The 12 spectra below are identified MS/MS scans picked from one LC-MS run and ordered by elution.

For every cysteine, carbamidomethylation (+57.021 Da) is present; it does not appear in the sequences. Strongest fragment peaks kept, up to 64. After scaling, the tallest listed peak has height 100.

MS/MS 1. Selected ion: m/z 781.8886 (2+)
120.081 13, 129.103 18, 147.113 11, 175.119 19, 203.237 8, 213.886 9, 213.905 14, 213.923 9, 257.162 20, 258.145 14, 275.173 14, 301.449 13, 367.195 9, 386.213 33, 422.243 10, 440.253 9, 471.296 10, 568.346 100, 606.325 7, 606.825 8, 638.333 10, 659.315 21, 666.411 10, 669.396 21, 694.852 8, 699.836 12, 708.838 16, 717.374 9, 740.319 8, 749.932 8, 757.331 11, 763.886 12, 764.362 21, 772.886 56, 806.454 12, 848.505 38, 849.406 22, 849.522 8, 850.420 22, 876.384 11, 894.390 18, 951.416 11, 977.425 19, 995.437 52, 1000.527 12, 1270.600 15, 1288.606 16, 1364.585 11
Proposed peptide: EGTFQGHHTPPVQK, probability 0.99
Calculated mass: 1561.7637 Da; Intensity explained: 60%; Bond coverage: 9 of 13
Peaks accounted for: 147.113 y1; 275.173 y2; 471.296 y4; 568.346 y5; 669.396 y6; 806.454 y7; 1000.527 y9; 638.333 y11²⁺; 717.374 y13²⁺; 757.331 b7; 894.390 b8; 995.437 b9; 1288.606 b12; 708.838 b13²⁺; 129.103 y1-H2O; 257.162 y2-H2O; 258.145 y2-NH3; 876.384 b8-H2O; 977.425 b9-H2O; 1270.600 b12-H2O; 699.836 b13-H2O²⁺; 772.886 precursor-H2O²⁺; 422.243 int PPVQ; 120.081 imm(F)

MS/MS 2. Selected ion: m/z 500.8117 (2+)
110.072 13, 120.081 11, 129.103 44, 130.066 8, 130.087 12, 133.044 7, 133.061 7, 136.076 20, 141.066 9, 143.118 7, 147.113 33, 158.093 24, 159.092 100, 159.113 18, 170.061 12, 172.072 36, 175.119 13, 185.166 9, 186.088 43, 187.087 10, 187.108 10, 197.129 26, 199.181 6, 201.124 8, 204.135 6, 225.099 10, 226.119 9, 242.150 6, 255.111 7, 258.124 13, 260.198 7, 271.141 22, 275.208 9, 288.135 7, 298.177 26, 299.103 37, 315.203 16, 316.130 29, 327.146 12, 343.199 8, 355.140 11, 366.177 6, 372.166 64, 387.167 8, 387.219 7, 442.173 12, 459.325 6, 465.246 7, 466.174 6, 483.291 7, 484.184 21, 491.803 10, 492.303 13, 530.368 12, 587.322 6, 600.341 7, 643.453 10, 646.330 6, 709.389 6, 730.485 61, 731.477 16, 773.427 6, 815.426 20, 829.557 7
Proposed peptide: NGVSLAALKK, probability 0.99
Calculated mass: 999.6077 Da; Intensity explained: 27%; Bond coverage: 6 of 9
Peaks accounted for: 147.113 y1; 275.208 y2; 530.368 y5; 643.453 y6; 730.485 y7; 829.557 y8; 172.072 b2; 271.141 b3; 129.103 y1-H2O; 130.087 y1-NH3; 709.389 b8-NH3; 491.803 precursor-H2O²⁺; 492.303 precursor-NH3²⁺; 343.199 int SLAA

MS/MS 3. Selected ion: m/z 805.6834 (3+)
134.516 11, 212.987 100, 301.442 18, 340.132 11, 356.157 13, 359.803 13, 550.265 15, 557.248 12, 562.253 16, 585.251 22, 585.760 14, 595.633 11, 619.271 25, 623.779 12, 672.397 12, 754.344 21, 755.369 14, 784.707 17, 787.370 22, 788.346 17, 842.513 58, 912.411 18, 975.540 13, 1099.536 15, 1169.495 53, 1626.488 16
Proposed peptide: TGNFHVVTENM(ox)PCGTTGTTCSK, probability 0.90
Calculated mass: 2414.0301 Da; Intensity explained: 27%; Bond coverage: 5 of 21
Peaks accounted for: 754.344 y7; 912.411 y9; 1169.495 y11; 585.251 y11²⁺; 557.248 b5; 550.265 b10²⁺; 623.779 b11²⁺

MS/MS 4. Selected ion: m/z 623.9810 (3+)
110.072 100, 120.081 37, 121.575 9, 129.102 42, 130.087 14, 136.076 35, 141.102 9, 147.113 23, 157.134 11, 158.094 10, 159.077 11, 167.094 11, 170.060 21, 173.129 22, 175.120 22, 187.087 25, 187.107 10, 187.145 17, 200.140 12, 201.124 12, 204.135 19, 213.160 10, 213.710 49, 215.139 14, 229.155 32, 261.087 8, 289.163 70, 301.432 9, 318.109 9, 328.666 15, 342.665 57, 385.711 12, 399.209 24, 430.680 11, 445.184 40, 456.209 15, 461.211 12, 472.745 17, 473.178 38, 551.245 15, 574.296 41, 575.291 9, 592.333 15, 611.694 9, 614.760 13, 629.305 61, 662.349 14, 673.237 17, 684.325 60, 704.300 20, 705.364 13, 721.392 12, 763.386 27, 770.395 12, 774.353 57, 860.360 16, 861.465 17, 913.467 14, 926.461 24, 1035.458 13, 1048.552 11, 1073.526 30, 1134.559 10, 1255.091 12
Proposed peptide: QRFDHIFYTGNSTVGK, probability 0.90
Calculated mass: 1868.9169 Da; Intensity explained: 35%; Bond coverage: 6 of 15
Peaks accounted for: 147.113 y1; 204.135 y2; 662.349 y7; 926.461 y9; 1073.526 y10; 684.325 b5; 342.665 b5²⁺; 399.209 b6²⁺; 472.745 b7²⁺; 129.102 y1-H2O; 130.087 y1-NH3; 187.107 y2-NH3; 110.072 imm(H); 120.081 imm(F); 136.076 imm(Y)

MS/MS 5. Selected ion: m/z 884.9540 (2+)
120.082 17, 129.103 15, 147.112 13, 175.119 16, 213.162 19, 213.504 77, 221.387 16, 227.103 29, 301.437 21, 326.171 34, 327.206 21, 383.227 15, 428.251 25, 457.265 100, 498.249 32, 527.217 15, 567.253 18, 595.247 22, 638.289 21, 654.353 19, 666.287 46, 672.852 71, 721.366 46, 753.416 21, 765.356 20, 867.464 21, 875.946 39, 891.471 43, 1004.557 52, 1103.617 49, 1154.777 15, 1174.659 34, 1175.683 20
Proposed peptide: EDVNHAVLAVGYGATPR, probability 0.90
Calculated mass: 1767.8904 Da; Intensity explained: 40%; Bond coverage: 6 of 16
Peaks accounted for: 175.119 y1; 721.366 y7; 891.471 y9; 1004.557 y10; 1103.617 y11; 1174.659 y12; 595.247 b5; 666.287 b6; 765.356 b7; 567.253 a5; 638.289 a6; 875.946 precursor-H2O²⁺

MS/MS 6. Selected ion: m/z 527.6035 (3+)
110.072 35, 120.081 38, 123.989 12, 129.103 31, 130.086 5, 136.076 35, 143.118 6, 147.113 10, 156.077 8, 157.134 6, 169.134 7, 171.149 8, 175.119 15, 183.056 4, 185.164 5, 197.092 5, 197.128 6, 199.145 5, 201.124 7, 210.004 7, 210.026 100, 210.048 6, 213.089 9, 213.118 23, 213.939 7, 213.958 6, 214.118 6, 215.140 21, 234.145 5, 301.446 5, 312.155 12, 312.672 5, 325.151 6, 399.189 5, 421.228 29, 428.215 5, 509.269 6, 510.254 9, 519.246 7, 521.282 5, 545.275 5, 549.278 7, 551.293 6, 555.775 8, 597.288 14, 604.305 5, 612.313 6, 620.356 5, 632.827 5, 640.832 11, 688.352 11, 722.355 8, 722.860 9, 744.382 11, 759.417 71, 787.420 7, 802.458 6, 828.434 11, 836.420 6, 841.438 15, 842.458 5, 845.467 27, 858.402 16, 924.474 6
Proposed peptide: KSPDVPVNFSEFSK, probability 0.90
Calculated mass: 1579.7882 Da; Intensity explained: 19%; Bond coverage: 7 of 13
Peaks accounted for: 147.113 y1; 234.145 y2; 510.254 y4; 597.288 y5; 858.402 y7; 428.215 b4; 312.672 b6²⁺; 129.103 y1-H2O; 130.086 y1-NH3; 519.246 y9-NH3²⁺; 509.269 b5-H2O; 120.081 imm(F)

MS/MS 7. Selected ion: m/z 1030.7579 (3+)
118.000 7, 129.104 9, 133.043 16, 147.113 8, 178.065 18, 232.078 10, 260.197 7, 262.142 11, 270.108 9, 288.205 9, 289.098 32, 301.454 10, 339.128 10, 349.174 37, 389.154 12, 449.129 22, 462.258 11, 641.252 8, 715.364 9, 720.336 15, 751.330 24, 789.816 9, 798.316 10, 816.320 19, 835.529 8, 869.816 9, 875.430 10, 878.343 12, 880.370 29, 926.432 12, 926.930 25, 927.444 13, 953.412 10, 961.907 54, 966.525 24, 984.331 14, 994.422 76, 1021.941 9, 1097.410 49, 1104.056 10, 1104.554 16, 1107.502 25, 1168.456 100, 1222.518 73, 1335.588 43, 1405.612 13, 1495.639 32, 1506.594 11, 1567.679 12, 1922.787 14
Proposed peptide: CQCPDGHEIAPDGSACLDINECELSDK, probability 0.99
Calculated mass: 3089.2471 Da; Intensity explained: 73%; Bond coverage: 16 of 26
Peaks accounted for: 147.113 y1; 262.142 y2; 349.174 y3; 462.258 y4; 751.330 y6; 880.370 y7; 994.422 y8; 1107.502 y9; 1222.518 y10; 1335.588 y11; 1495.639 y12; 1922.787 y17; 961.907 y17²⁺; 289.098 b2; 449.129 b3; 984.331 b8; 1097.410 b9; 1168.456 b10; 798.316 b15²⁺; 878.343 b16²⁺; 129.104 y1-H2O; 953.412 y17-NH3²⁺; 1506.594 b14-H2O; 789.816 b15-NH3²⁺; 869.816 b16-NH3²⁺; 133.043 a1; 232.078 int AC; 270.108 int PDG

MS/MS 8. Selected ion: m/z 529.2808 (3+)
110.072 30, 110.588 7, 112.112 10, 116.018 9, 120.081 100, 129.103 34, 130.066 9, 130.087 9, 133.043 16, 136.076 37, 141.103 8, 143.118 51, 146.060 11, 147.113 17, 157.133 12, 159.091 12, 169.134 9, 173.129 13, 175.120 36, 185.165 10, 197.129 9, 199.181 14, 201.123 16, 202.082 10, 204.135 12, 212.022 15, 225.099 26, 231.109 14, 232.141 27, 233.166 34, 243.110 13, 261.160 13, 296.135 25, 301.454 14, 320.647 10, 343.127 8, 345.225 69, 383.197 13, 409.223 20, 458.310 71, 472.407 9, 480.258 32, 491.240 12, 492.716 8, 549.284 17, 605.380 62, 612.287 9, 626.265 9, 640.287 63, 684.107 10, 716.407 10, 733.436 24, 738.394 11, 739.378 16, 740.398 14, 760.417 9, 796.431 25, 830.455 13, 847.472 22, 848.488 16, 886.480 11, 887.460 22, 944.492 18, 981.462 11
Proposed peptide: SHAIACVNQFIIGR, probability 0.99
Calculated mass: 1584.8195 Da; Intensity explained: 53%; Bond coverage: 11 of 13
Peaks accounted for: 175.120 y1; 232.141 y2; 345.225 y3; 458.310 y4; 605.380 y5; 733.436 y6; 225.099 b2; 296.135 b3; 409.223 b4; 480.258 b5; 640.287 b6; 320.647 b6²⁺; 981.462 b9; 716.407 y6-NH3; 830.455 y7-NH3; 233.166 int FI-CO; 243.110 int NQ; 261.160 int FI; 110.072 imm(H); 120.081 imm(F); 133.043 imm(C(cam))

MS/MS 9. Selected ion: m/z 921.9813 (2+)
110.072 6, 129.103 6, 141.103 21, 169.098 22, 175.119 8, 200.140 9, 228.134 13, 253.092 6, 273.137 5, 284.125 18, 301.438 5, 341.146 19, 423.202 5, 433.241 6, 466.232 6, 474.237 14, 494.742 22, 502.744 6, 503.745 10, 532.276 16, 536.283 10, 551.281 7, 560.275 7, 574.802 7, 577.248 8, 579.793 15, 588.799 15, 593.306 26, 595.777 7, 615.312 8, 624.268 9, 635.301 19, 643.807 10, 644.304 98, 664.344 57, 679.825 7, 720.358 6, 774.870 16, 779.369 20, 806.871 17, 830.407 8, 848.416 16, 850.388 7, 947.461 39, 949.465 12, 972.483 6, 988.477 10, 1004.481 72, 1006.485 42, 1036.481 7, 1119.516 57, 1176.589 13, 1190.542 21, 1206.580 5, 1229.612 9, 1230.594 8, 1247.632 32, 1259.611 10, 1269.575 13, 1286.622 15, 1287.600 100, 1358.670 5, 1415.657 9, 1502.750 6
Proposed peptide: NILGSVGIEADDERLNK, probability 0.90
Calculated mass: 1841.9483 Da; Intensity explained: 4%; Bond coverage: 4 of 16
Peaks accounted for: 1259.611 y11; 1358.670 y12; 1502.750 y14; 228.134 b2; 129.103 y1-H2O; 200.140 a2

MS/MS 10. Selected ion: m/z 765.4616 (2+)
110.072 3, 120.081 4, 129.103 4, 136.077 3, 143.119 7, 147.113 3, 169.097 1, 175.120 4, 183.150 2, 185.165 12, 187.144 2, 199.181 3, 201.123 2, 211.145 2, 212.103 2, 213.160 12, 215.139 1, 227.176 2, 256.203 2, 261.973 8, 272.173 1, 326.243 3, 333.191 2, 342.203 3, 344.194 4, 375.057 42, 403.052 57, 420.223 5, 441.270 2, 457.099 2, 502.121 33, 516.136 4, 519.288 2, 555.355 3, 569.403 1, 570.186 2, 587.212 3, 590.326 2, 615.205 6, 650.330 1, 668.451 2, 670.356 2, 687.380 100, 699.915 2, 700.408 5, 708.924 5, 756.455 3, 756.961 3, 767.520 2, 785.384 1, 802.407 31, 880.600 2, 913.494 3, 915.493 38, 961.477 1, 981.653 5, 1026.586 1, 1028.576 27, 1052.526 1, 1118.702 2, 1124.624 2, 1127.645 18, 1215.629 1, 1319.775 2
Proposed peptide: LPNSHTLVLGLLPR, probability 0.90
Calculated mass: 1528.9089 Da; Intensity explained: 13%; Bond coverage: 10 of 13
Peaks accounted for: 175.120 y1; 272.173 y2; 555.355 y5; 668.451 y6; 767.520 y7; 880.600 y8; 981.653 y9; 1118.702 y10; 1319.775 y12; 708.924 y13²⁺; 211.145 b2; 650.330 b6; 699.915 y13-H2O²⁺; 700.408 y13-NH3²⁺; 1127.645 b11-H2O; 183.150 a2; 756.455 precursor-H2O²⁺; 756.961 precursor-NH3²⁺; 110.072 imm(H)

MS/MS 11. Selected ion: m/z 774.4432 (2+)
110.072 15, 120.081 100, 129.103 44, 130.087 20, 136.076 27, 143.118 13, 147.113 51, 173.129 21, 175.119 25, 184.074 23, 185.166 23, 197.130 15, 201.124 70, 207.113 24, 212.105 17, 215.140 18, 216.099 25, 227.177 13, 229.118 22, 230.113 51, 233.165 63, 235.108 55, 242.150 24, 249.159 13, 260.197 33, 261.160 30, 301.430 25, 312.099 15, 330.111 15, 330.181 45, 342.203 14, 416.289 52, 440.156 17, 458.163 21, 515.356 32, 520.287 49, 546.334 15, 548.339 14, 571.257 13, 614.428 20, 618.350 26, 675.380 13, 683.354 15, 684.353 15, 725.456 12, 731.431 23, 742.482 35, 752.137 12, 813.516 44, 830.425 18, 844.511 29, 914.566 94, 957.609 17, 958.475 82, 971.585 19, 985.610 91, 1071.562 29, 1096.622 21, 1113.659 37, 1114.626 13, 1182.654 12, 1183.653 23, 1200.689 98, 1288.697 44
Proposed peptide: FSISQATAQVVGVLK, probability 0.99
Calculated mass: 1546.8719 Da; Intensity explained: 55%; Bond coverage: 12 of 14
Peaks accounted for: 147.113 y1; 260.197 y2; 416.289 y4; 515.356 y5; 614.428 y6; 742.482 y7; 813.516 y8; 914.566 y9; 985.610 y10; 1113.659 y11; 1200.689 y12; 235.108 b2; 1288.697 b13; 129.103 y1-H2O; 130.087 y1-NH3; 725.456 y7-NH3; 1096.622 y11-NH3; 548.339 y11-H2O²⁺; 1183.653 y12-NH3; 330.181 b3-H2O; 207.113 a2; 173.129 int SI-CO; 201.124 int SI; 216.099 int SQ; 120.081 imm(F)

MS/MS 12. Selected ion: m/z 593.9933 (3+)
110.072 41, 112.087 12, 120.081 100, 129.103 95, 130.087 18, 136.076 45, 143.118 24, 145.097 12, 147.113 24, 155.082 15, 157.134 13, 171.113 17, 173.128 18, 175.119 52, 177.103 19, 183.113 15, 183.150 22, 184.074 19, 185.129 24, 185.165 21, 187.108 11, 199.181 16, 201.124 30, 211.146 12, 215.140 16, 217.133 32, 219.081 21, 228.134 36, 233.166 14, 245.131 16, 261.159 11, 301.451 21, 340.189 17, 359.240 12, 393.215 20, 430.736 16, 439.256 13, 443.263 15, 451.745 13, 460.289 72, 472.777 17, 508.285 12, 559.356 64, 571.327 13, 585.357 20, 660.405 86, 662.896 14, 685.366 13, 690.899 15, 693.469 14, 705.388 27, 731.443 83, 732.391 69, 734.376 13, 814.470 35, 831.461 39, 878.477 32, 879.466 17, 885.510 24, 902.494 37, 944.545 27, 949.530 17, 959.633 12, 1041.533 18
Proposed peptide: KYTPLEVAM(ox)ATVTALR, probability 0.99
Calculated mass: 1778.9601 Da; Intensity explained: 41%; Bond coverage: 10 of 15
Peaks accounted for: 175.119 y1; 359.240 y3; 460.289 y4; 559.356 y5; 660.405 y6; 731.443 y7; 878.477 y8; 393.215 b3; 732.391 b6; 831.461 b7; 902.494 b8; 443.263 y4-NH3; 430.736 y8-H2O²⁺; 885.510 y9-CH4SO; 340.189 int PLE; 439.256 int PLEV; 112.087 imm(R-NH3); 136.076 imm(Y)

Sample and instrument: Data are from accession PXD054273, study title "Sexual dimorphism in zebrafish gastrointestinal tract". In terms of species, the sample is from Danio rerio. Recorded for this sample: material: gastrointestinal tract. The digesting enzyme was trypsin. Peptides were fragmented with HCD and the spectra were recorded on Q Exactive HF.